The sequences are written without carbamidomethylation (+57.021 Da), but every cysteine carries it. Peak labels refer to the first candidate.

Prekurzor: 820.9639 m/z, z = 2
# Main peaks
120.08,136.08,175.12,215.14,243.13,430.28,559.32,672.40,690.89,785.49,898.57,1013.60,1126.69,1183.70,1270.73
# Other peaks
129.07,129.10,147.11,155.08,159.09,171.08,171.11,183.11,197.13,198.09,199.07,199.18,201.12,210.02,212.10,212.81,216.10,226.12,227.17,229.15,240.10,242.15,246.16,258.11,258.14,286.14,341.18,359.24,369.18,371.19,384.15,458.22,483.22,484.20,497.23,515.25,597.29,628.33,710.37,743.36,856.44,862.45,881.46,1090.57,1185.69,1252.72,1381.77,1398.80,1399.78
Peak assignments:
175.12 y1 +R
246.16 y2 +A
359.24 y3 +L
430.28 y4 +A
559.32 y5 +E
672.40 y6 +L
785.49 y7 +L
898.57 y8 +L
1013.60 y9 +D
1126.69 y10 +L
1183.70 y11 +G
1270.73 y12 +S
1398.80 y13 +Q
243.13 b2 +LE
371.19 b3 +Q
458.22 b4 +S
515.25 b5 +G
628.33 b6 +L
743.36 b7 +D
856.44 b8 +L
1252.72 y12-H2O
1381.77 y13-NH3
690.89 y13-H2O++
497.23 b5-H2O
215.14 a2
171.11 GL internal
198.09 QS-H2O internal
199.18 LL-CO internal
216.10 QS internal
227.17 LL internal
240.10 EQ-H2O internal
258.11 EQ internal
258.14 SGL internal
286.14 GLD internal
Best hit: LEQSGLDLLLEALAR
Certainty: high, 99%
Modified residues: none
Formula: C72H125N19O24
Calculated monoisotopic mass: 1639.9145 Da
Explained intensity: 75%
Source protein: Inverted formin-2 (INF2, Q27J81)
Organism: Homo sapiens

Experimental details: Sample: Homo sapiens. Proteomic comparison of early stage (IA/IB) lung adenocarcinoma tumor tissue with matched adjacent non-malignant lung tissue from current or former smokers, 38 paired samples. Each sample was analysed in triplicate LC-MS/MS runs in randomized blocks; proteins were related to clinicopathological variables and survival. Conditions of this sample: material: lung tissue; clinical group: adjacent non-malignant lung tissue; method: nanoLC-MS/MS, Q Exactive Plus, data-dependent, label-free. The method of fragmentation was HCD.